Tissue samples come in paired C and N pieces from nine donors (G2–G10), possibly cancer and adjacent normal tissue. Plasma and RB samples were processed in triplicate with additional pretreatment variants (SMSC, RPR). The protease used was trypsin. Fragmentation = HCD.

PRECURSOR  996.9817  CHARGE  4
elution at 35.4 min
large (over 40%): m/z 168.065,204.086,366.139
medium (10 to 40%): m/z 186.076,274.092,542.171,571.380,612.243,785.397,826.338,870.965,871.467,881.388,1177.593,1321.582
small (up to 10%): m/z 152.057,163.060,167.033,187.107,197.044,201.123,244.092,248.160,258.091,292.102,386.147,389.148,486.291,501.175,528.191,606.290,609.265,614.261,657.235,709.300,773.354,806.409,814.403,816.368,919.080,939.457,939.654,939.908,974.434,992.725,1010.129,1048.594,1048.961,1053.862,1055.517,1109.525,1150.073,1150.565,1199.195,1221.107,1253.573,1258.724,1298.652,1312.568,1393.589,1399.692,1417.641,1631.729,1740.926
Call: DVPPC[Carbamidomethyl]QEPPPAQDLSPC[Carbamidomethyl]QDLPAGQEPLPHQDPLLTK
Confidence: 60%
Assignments: {"a2": 187.107, "y2": 248.160, "PC[Carbamidomethyl]Q internal": 386.147, "PC[Carbamidomethyl]QD internal": 501.175, "y5": 571.380, "PPPAQD internal": 606.290, "PPC[Carbamidomethyl]QE internal": 612.243, "PC[Carbamidomethyl]QDL internal": 614.261, "PPC[Carbamidomethyl]QEP internal": 709.300, "y21³⁺": 785.397, "y22³⁺": 814.403, "b7": 826.338, "y16²⁺": 870.965, "y16²⁺ isotope": 871.467, "prec-NH3⁴⁺": 992.725, "y29³⁺": 1053.862, "y21²⁺": 1177.593, "y22²⁺": 1221.107, "b15": 1631.729, "y16": 1740.926}